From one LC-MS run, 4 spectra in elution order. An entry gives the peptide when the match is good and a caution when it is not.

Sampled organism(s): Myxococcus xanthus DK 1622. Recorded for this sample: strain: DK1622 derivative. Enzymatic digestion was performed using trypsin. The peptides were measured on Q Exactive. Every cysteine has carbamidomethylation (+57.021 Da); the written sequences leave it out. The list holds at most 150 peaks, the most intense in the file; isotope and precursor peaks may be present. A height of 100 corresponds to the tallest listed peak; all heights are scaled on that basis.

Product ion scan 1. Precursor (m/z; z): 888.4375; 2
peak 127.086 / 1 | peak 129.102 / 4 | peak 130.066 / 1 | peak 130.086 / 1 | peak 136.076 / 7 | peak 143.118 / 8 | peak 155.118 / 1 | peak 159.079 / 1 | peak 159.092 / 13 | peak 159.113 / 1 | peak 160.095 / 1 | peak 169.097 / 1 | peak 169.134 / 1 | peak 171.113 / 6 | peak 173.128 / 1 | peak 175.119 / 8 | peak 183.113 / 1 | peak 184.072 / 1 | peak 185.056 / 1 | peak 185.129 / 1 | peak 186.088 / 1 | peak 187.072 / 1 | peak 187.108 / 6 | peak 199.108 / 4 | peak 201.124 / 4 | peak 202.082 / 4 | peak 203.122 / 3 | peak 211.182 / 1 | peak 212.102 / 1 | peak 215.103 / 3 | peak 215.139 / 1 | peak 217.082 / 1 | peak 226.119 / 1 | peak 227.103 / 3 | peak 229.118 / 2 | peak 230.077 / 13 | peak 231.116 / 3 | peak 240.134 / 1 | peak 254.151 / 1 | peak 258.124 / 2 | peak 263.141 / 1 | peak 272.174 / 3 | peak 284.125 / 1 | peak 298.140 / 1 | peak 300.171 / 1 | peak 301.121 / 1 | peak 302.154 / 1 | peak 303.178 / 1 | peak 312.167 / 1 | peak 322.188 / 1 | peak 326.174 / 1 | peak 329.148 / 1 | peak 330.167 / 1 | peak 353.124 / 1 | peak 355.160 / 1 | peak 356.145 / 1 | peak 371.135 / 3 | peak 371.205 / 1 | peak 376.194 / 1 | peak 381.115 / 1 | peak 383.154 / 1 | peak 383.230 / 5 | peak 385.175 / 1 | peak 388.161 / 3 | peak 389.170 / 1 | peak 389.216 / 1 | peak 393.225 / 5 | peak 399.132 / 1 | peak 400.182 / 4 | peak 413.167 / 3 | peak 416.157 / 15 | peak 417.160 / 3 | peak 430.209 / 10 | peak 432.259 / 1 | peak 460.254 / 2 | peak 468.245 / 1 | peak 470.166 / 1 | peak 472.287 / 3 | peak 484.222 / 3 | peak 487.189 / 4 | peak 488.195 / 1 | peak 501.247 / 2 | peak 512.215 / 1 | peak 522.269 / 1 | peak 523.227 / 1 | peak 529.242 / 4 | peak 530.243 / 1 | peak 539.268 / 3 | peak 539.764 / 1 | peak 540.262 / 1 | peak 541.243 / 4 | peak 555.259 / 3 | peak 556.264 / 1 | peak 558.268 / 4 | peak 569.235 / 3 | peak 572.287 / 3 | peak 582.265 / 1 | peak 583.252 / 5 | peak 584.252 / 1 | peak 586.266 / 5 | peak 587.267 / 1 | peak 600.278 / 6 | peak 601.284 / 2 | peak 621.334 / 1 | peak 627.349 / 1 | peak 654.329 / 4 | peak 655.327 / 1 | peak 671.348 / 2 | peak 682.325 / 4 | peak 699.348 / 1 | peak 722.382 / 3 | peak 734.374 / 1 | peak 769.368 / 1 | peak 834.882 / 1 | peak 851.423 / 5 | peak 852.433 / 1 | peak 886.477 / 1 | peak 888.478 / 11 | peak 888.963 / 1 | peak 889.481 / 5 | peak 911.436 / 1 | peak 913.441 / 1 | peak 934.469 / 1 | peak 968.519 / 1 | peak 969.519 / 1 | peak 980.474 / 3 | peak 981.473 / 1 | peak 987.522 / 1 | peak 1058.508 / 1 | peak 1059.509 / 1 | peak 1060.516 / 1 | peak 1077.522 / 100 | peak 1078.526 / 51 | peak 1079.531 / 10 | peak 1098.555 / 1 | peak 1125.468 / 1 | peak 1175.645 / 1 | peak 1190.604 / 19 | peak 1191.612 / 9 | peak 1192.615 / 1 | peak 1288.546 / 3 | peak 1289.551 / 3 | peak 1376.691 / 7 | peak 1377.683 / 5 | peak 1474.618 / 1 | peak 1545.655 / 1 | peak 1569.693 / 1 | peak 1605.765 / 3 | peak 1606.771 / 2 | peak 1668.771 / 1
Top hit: AVN(deam)NWLPEETVEAFR 70% / AVNN(deam)WLPEETVEAFR 30%
The site of the modification is ambiguous.
Peak identities under the best match:
* 143.118 = a_2
* 159.092 = imm W
* 160.095 = imm W M+1
* 171.113 = b_2
* 173.128 = int TV-CO
* 175.119 = y_1
* 183.113 = int TV-H2O
* 187.108 = int VN(deam)-CO
* 199.108 = int PE-CO
* 201.124 = int TV
* 202.082 = int N(deam)N-CO
* 215.103 = int VN(deam)
* 227.103 = int PE
* 229.118 = int VE
* 230.077 = int N(deam)N
* 272.174 = int WL-CO
* 300.171 = int WL
* 322.188 = y_2
* 329.148 = int VN(deam)N
* 330.167 = int ETV
* 356.145 = int PEE
* 376.194 = y_3-NH3
* 383.154 = b_4-NH3
* 393.225 = y_3
* 400.182 = b_4
* 416.157 = int N(deam)NW
* 417.160 = int N(deam)NW M+1
* 522.269 = y_4
* 529.242 = int N(deam)NWL
* 530.243 = int N(deam)NWL M+1
* 539.268 = y_9++
* 539.764 = y_9++ M+1
* 540.262 = y_9++ M+2
* 556.264 = int PEETV
* 558.268 = a_5
* 569.235 = b_5-NH3
* 586.266 = b_5
* 587.267 = b_5 M+1
* 621.334 = y_5
* 671.348 = a_6
* 682.325 = b_6-NH3
* 699.348 = b_6
* 722.382 = y_6
* 851.423 = y_7
* 852.433 = y_7 M+1
* 980.474 = y_8
* 981.473 = y_8 M+1
* 1059.509 = y_9-H2O
* 1060.516 = y_9-H2O M+1
* 1077.522 = y_9
* 1078.526 = y_9 M+1
* 1079.531 = y_9 M+2
* 1190.604 = y_10
* 1191.612 = y_10 M+1
* 1192.615 = y_10 M+2
* 1376.691 = y_11
* 1377.683 = y_11 M+1
* 1605.765 = y_13
* 1606.771 = y_13 M+1

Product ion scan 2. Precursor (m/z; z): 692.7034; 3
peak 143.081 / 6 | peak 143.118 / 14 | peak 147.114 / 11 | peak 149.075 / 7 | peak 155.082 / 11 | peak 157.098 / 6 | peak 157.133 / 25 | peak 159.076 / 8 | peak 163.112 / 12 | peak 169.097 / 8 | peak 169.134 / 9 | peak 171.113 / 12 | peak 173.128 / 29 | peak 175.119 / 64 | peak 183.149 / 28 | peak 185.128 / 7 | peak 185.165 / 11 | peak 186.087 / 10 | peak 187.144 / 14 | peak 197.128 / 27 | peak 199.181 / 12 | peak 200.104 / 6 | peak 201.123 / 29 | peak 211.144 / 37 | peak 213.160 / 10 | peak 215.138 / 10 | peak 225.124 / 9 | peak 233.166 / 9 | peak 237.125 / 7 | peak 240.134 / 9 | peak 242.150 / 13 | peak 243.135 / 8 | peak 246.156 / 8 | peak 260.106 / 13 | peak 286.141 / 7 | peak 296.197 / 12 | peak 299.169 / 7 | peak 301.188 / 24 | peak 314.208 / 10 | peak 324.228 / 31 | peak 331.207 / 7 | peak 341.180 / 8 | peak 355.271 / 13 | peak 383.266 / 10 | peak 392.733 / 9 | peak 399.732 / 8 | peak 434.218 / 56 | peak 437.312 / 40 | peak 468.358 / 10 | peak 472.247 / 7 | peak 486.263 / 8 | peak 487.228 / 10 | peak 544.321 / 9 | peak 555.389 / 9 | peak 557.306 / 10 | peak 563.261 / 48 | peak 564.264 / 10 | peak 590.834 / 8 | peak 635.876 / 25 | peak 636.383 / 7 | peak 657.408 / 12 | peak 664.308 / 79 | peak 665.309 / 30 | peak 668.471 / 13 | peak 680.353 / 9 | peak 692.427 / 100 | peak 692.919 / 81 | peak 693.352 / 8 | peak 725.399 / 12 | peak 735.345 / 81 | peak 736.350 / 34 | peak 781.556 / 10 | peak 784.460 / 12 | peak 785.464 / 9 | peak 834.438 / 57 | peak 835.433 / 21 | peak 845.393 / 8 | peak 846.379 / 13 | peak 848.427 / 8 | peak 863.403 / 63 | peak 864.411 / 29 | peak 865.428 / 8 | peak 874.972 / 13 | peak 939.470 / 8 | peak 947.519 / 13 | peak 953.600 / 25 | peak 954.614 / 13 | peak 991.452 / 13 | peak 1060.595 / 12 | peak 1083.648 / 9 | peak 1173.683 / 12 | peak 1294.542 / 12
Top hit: LKLLSLIGDMQQATEGMAR with an M+1 precursor 99%
Mods: none; Molecular formula: C88H155N25O28S2; Bond coverage: 14 of 18
Peak identities:
* 169.134 = b_3-H2O++
* 175.119 = y_1
* 246.156 = y_2
* 260.106 = int GMA
* 286.141 = int IGD
* 296.197 = int LLS-H2O
* 314.208 = int LLS
* 355.271 = b_3
* 434.218 = y_4
* 468.358 = b_4
* 487.228 = y_9-H2O++
* 555.389 = b_5
* 563.261 = y_5
* 564.264 = y_5 M+1
* 664.308 = y_6
* 665.309 = y_6 M+1
* 668.471 = b_6
* 735.345 = y_7
* 736.350 = y_7 M+1
* 781.556 = b_7
* 845.393 = y_8-H2O
* 846.379 = y_8-NH3
* 863.403 = y_8
* 864.411 = y_8 M+1
* 953.600 = b_9
* 991.452 = y_9
* 1294.542 = y_12

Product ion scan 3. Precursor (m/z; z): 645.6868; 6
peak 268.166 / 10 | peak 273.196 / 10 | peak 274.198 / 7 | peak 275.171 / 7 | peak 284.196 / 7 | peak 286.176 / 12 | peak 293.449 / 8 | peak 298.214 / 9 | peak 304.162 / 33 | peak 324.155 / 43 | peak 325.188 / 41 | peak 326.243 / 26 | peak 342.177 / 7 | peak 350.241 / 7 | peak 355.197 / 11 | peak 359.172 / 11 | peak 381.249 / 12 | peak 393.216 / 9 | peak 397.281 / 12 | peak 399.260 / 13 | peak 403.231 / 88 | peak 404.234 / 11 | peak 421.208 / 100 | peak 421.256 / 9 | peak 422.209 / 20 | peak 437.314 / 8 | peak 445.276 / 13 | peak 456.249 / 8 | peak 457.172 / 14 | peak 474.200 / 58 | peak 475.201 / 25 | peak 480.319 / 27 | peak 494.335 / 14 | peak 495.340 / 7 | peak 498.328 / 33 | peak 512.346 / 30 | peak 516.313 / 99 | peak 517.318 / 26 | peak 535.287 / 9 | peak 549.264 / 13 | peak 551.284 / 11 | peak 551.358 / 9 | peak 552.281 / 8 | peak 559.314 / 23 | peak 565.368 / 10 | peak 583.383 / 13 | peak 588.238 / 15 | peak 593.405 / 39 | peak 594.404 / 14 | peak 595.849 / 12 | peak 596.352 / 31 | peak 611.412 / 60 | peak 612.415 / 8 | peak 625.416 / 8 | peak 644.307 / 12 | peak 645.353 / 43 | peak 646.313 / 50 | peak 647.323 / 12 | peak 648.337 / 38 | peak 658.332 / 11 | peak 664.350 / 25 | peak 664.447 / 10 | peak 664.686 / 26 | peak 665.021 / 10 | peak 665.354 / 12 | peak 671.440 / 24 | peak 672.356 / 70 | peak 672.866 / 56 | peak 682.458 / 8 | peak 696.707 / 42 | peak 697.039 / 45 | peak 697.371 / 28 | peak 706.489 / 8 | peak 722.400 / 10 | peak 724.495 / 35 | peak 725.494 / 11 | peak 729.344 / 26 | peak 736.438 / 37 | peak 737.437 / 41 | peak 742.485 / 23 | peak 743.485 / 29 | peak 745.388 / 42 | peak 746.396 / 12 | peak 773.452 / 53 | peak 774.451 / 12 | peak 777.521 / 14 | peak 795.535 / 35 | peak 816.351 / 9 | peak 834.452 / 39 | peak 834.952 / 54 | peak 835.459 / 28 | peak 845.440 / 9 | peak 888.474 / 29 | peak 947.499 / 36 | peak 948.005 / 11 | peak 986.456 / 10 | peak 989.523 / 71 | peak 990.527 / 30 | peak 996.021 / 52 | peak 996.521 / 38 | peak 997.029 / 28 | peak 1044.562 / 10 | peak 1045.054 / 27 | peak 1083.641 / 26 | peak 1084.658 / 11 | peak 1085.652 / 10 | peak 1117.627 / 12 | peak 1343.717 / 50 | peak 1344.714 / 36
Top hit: LVLATLLALDNPNFDVAPPPEPQVPEKTDTGVLVER with an M+1 precursor 95%
Mods: none; Molecular formula: C175H283N43O55; Bond coverage: 18 of 35
Peak identities:
* 268.166 = int VAP
* 284.196 = int VLA
* 286.176 = int LAT
* 298.214 = int LLA
* 304.162 = y_2
* 324.155 = int PPE
* 325.188 = int PQV
* 326.243 = b_3
* 355.197 = int PEK
* 359.172 = int PNF
* 397.281 = b_4
* 399.260 = int LATL
* 403.231 = y_3
* 404.234 = y_3 M+1
* 421.208 = int PPPE
* 422.209 = int PPPE M+1
* 474.200 = int PNFD
* 475.201 = int PNFD M+1
* 480.319 = b_5-H2O
* 498.328 = b_5
* 516.313 = y_4
* 517.318 = y_4 M+1
* 549.264 = int PPEPQ
* 551.284 = int PEPQV
* 559.314 = y_10++
* 593.405 = b_6-H2O
* 594.404 = b_6-H2O M+1
* 611.412 = b_6
* 612.415 = b_6 M+1
* 644.307 = int PNFDVA
* 648.337 = int PPEPQV
* 664.350 = y_18+++
* 664.686 = y_18+++ M+1
* 665.021 = y_18+++ M+2
* 665.354 = y_18+++ M+3
* 672.356 = y_12++
* 696.707 = y_19+++
* 697.039 = y_19+++ M+1
* 697.371 = y_19+++ M+2
* 706.489 = b_7-H2O
* 724.495 = b_7
* 725.494 = b_7 M+1
* 773.452 = y_7
* 774.451 = y_7 M+1
* 777.521 = b_8-H2O
* 795.535 = b_8
* 834.452 = y_15++
* 834.952 = y_15++ M+1
* 835.459 = y_15++ M+2
* 888.474 = y_8
* 947.499 = y_17++
* 948.005 = y_17++ M+1
* 989.523 = y_9
* 990.527 = y_9 M+1
* 996.021 = y_18++
* 996.521 = y_18++ M+1
* 997.029 = y_18++ M+2
* 1044.562 = y_19++
* 1045.054 = y_19++ M+1
* 1117.627 = y_10
* 1343.717 = y_12
* 1344.714 = y_12 M+1

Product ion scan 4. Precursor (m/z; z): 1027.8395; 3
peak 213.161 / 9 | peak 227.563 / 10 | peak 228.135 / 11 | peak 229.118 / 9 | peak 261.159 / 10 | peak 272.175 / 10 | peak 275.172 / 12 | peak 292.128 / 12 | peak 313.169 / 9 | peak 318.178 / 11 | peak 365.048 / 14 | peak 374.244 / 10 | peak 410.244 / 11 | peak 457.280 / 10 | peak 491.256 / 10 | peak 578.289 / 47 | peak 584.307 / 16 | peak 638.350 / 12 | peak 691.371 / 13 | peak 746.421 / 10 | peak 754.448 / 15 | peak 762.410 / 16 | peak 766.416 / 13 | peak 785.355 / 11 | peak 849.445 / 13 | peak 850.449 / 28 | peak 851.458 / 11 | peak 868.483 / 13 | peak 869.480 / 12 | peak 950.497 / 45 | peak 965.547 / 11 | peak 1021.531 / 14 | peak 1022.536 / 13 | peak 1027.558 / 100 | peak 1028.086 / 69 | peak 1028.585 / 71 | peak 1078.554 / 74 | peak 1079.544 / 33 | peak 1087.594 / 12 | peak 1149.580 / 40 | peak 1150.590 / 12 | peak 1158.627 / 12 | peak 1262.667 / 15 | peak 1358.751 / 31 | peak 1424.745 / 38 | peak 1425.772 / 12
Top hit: QVTVNIVN(deam)PGWVETDMFAGATSAISASTGR with an M+1 precursor 55% / QVTVNIVNPGWVETDMFAGATSAISASTGR with an M+2 precursor 30% / QVTVN(deam)IVNPGWVETDMFAGATSAISASTGR with an M+1 precursor 5%
Either deamidation, or the instrument picked a heavier isotope.
Peak identities under the best match:
* 213.161 = int IV
* 228.135 = b_2
* 229.118 = int VE
* 410.244 = b_4-H2O
* 491.256 = y_5
* 578.289 = y_6
* 638.350 = b_6-NH3
* 691.371 = y_7
* 754.448 = b_7
* 762.410 = y_8
* 849.445 = y_9
* 850.449 = y_9 M+1
* 851.458 = y_9 M+2
* 950.497 = y_10
* 1021.531 = y_11
* 1022.536 = y_11 M+1
* 1078.554 = y_12
* 1149.580 = y_13
* 1150.590 = y_13 M+1